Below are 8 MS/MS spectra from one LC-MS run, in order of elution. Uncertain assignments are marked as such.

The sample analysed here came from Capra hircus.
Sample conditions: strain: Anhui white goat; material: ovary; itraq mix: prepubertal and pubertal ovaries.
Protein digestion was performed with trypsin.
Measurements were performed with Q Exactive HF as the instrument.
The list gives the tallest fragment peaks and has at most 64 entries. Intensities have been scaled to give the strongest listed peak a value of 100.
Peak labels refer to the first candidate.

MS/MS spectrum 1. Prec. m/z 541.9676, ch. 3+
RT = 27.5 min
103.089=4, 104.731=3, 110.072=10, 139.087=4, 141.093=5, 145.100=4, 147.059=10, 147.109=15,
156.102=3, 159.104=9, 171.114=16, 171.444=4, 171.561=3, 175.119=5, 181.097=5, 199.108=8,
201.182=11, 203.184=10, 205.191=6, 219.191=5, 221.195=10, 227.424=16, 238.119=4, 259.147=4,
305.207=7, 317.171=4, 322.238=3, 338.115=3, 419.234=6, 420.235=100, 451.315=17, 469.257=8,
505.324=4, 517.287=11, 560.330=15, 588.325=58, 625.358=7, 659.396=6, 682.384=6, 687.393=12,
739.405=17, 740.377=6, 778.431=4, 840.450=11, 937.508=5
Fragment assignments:
451.315 → y1 +K[iTRAQ8plex]
625.358 → y2 +C[Propionamide]
682.384 → y3 +G
739.405 → y4 +G
840.450 → y5 +T
937.508 → y6 +P
469.257 → y6(2+)
420.235 → b1 +[iTRAQ8plex]-D
517.287 → b2 +P
588.325 → b3 +A
687.393 → b4 +V
560.330 → a3
659.396 → a4
171.114 → int. AV
181.097 → int. PT-H2O
199.108 → int. PT
Best match: [iTRAQ8plex]-DPAVPTGGC[Propionamide]K[iTRAQ8plex]
Certainty: fairly high, 90%
Error: -6.3 ppm; Bond coverage: 9 of 9

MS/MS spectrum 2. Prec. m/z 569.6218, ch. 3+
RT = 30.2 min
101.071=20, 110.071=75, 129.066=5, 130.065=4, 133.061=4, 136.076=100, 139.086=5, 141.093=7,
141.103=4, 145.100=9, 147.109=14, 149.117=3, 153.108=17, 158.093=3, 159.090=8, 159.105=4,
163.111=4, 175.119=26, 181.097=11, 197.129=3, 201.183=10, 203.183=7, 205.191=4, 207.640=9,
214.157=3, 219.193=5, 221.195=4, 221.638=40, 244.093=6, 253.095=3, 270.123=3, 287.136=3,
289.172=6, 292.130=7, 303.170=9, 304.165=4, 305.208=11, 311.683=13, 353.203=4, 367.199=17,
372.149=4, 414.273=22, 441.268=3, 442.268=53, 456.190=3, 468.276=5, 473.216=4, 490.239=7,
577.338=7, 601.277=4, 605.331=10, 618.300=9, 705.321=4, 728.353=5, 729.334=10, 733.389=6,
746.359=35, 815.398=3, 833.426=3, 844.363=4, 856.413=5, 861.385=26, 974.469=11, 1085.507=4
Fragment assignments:
175.119 → y1 +R
304.165 → y2 +E
490.239 → y3 +W
618.300 → y4 +Q
746.359 → y5 +Q
861.385 → y6 +N[Deamidated]
974.469 → y7 +I
442.268 → b1 +[iTRAQ8plex]-H
221.638 → b1(2+)
605.331 → b2 +Y
303.170 → b2(2+)
733.389 → b3 +Q
367.199 → b3(2+)
158.093 → y1-NH3
287.136 → y2-NH3
473.216 → y3-NH3
601.277 → y4-NH3
728.353 → y5-H2O
729.334 → y5-NH3
844.363 → y6-NH3
1085.507 → y8-NH3
414.273 → a1
577.338 → a2
244.093 → int. N[Deamidated]Q
292.130 → int. YQ
372.149 → int. N[Deamidated]QQ
101.071 → immonium Q
110.071 → immonium H
136.076 → immonium Y
159.090 → immonium W
Best match: [iTRAQ8plex]-HYQIN[Deamidated]QQWER
Certainty: high, 99%
Error: -2.5 ppm; Bond coverage: 9 of 9

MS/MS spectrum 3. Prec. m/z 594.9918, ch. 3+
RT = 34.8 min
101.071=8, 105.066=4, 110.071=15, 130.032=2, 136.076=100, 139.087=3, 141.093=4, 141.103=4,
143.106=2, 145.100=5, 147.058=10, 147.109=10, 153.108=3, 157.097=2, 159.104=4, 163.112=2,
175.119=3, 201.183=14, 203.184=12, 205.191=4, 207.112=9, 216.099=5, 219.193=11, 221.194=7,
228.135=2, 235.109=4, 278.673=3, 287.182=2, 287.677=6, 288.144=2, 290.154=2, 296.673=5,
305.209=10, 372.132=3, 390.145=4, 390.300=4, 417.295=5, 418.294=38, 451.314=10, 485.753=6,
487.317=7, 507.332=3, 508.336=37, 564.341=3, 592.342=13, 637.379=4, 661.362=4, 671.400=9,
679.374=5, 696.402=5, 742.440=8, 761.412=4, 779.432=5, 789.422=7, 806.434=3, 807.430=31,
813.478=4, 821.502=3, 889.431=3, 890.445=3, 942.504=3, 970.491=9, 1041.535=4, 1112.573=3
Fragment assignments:
451.314 → y1 +K[iTRAQ8plex]
508.336 → y2 +G
671.400 → y3 +Y
742.440 → y4 +A
813.478 → y5 +A
418.294 → b1 +[iTRAQ8plex]-I
592.342 → b2 +C[Propionamide]
679.374 → b3 +S
807.430 → b4 +Q
970.491 → b5 +Y
1041.535 → b6 +A
1112.573 → b7 +A
661.362 → b3-H2O
789.422 → b4-H2O
390.300 → a1
564.341 → a2
779.432 → a4
942.504 → a5
207.112 → int. YA-CO
216.099 → int. SQ
235.109 → int. YA
372.132 → int. C[Propionamide]SQ-H2O
390.145 → int. C[Propionamide]SQ
101.071 → immonium Q
136.076 → immonium Y
305.209 → whole tag
Best match: [iTRAQ8plex]-IC[Propionamide]SQYAAYGK[iTRAQ8plex]
Certainty: fairly high, 90%
Error: -3.4 ppm; Bond coverage: 9 of 9

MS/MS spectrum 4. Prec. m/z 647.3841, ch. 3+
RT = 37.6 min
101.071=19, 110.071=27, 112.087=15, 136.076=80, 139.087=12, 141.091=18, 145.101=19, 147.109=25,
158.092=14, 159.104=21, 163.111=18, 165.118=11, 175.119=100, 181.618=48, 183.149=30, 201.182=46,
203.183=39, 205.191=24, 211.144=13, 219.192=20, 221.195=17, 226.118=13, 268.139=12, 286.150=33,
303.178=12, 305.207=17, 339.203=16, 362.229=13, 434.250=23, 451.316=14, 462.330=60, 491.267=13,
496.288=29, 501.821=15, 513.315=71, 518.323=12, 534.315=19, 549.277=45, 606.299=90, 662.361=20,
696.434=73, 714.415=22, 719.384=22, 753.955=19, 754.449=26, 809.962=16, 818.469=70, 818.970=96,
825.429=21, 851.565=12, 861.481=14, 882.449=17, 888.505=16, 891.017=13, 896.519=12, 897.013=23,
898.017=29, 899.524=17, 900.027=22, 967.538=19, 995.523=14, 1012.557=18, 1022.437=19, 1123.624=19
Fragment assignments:
175.119 → y1 +R
303.178 → y2 +Q
513.315 → y4 +PI
753.955 → y9(2+)
434.250 → b1 +[iTRAQ8plex]-E
606.299 → b2 +D[Carbamidomethyl]
719.384 → b3 +L
882.449 → b4 +Y
995.523 → b5 +L
714.415 → b6(2+) +K[iTRAQ8plex]
158.092 → y1-NH3
286.150 → y2-NH3
496.288 → y4-NH3
754.449 → b7-NH3(2+)
967.538 → a5
339.203 → int. PIQ
101.071 → immonium Q
112.087 → immonium R-NH3
136.076 → immonium Y
Best match: [iTRAQ8plex]-ED[Carbamidomethyl]LYLK[iTRAQ8plex]PIQR
Certainty: low, 40%
Could also be: [iTRAQ8plex]-E[Carbamidomethyl]DLYLK[iTRAQ8plex]PIQR [very low, 5%]
The doubt is over which residue is modified.

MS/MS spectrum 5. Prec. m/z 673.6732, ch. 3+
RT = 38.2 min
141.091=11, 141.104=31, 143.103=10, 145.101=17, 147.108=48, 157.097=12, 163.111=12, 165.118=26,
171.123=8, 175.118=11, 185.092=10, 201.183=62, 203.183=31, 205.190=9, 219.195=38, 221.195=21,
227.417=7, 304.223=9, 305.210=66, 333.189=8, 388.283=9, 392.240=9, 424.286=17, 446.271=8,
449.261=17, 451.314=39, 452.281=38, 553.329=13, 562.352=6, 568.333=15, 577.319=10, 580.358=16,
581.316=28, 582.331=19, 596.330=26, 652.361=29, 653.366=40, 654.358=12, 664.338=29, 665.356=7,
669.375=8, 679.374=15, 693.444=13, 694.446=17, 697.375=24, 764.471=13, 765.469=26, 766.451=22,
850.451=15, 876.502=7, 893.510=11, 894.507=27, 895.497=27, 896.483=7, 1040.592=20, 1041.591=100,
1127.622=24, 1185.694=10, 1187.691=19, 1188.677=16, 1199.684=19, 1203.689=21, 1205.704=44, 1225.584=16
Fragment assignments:
175.118 → y1 +R
333.189 → y3 +AS
446.271 → y4 +I
577.319 → y5 +M
664.338 → y6 +S
850.451 → y8 +SV
1225.584 → y13
392.240 → b1 +[iTRAQ8plex]-S
449.261 → b2 +G
596.330 → b3 +F
697.375 → b4 +T
679.374 → b4-H2O
568.333 → a3
305.210 → whole tag
Best match: [iTRAQ8plex]-SGFTPSGGSSSVSMIASR
Certainty: fairly high, 90%
Error: -3.4 ppm; Bond coverage: 11 of 17; Cleavage: one end was not made by the enzyme

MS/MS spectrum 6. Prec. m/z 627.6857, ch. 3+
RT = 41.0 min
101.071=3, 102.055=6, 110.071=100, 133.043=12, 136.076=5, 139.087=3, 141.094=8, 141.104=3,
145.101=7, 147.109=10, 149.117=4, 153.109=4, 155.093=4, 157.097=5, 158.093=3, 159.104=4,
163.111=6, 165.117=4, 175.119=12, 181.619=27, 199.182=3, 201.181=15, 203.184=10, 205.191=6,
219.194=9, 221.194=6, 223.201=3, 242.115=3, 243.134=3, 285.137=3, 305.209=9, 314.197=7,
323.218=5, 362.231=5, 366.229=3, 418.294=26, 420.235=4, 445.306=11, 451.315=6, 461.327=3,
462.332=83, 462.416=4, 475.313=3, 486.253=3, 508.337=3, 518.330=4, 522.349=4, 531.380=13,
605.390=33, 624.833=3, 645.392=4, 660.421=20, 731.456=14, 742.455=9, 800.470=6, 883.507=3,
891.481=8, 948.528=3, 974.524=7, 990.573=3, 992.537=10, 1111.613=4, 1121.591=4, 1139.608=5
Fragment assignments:
742.455 → y3 +H[Carbamidomethyl]K[iTRAQ8plex]P
990.573 → y5 +TF
418.294 → b1 +[iTRAQ8plex]-L
531.380 → b2 +L
660.421 → b3 +E
731.456 → b4 +A
891.481 → b5 +C[Carbamidomethyl]
992.537 → b6 +T
1139.608 → b7 +F
883.507 → b9(2+) +H[Carbamidomethyl]K[iTRAQ8plex]
974.524 → b6-H2O
1121.591 → b7-H2O
1111.613 → a7
102.055 → immonium E
110.071 → immonium H
133.043 → immonium C(cam)
Best match: [iTRAQ8plex]-LLEAC[Carbamidomethyl]TFH[Carbamidomethyl]K[iTRAQ8plex]P
Certainty: low, 60%

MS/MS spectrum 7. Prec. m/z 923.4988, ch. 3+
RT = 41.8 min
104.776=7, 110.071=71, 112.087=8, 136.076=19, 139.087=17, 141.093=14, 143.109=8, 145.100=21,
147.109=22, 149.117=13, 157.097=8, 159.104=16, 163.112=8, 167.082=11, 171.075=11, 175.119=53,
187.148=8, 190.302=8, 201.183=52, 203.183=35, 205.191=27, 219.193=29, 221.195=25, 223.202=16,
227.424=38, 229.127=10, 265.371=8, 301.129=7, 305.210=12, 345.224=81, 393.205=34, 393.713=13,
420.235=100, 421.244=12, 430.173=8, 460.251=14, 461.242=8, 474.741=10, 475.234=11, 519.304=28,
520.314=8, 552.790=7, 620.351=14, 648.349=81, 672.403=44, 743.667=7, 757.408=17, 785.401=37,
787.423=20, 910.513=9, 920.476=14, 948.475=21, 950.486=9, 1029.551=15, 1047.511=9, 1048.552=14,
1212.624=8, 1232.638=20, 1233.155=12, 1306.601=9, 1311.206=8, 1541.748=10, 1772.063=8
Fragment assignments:
175.119 → y1 +R
345.224 → y3 +VA
460.251 → y4 +D
672.403 → y6 +VI
787.423 → y7 +D
1029.551 → y9 +EI
910.513 → y14(2+)
420.235 → b1 +[iTRAQ8plex]-D
519.304 → b2 +V
648.349 → b3 +E
785.401 → b4 +H
393.205 → b4(2+)
948.475 → b5 +Y
474.741 → b5(2+)
552.790 → b7(2+) +VG
1306.601 → b9 +SD
1048.552 → b13(2+)
229.127 → y2-NH3
620.351 → a3
757.408 → a4
920.476 → a5
157.097 → int. VG
301.129 → int. HY
430.173 → int. EHY
110.071 → immonium H
112.087 → immonium R-NH3
136.076 → immonium Y
305.210 → whole tag
Best match: [iTRAQ8plex]-DVEHYVGSDK[iTRAQ8plex]EIDVIDVAR isolated at M+1
Certainty: high, 99%
Bond coverage: 13 of 18

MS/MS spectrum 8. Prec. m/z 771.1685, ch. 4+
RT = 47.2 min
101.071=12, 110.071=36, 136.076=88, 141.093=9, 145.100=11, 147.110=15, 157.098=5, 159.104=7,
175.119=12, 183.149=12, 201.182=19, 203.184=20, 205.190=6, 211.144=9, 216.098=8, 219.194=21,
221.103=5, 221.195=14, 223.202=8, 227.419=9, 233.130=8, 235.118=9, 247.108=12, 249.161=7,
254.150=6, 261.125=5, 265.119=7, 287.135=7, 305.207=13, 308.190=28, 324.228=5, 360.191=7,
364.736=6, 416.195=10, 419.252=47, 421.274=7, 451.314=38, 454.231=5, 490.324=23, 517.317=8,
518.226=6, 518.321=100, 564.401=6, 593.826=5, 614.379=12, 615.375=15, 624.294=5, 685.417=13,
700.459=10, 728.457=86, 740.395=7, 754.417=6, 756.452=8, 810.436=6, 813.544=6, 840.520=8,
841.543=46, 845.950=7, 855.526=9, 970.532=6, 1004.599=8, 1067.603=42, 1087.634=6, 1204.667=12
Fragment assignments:
451.314 → y1 +K[iTRAQ8plex]
614.379 → y2 +Y
685.417 → y3 +A
756.452 → y4 +A
855.526 → y5 +V
1067.603 → y7 +PD
1204.667 → y8 +H
810.436 → y11(2+) +C[Propionamide]LQ
845.950 → y12(2+) +A
419.252 → b1 +[iTRAQ8plex]-N
518.321 → b2 +V
615.375 → b3 +P
728.457 → b4 +I
841.543 → b5 +L
1004.599 → b6 +Y
593.826 → y8-H2O(2+)
1087.634 → b7-H2O
490.324 → a2
700.459 → a4
813.544 → a5
183.149 → int. PI-CO
211.144 → int. PI
216.098 → int. SQ
235.118 → int. HP
247.108 → int. YT-H2O
265.119 → int. YT
287.135 → int. ASQ
324.228 → int. PIL
416.195 → int. C[Propionamide]LQ
454.231 → int. PDVAA
101.071 → immonium Q
110.071 → immonium H
136.076 → immonium Y
Best match: [iTRAQ8plex]-NVPILYTASQAC[Propionamide]LQHPDVAAYK[iTRAQ8plex]
Certainty: medium, 70%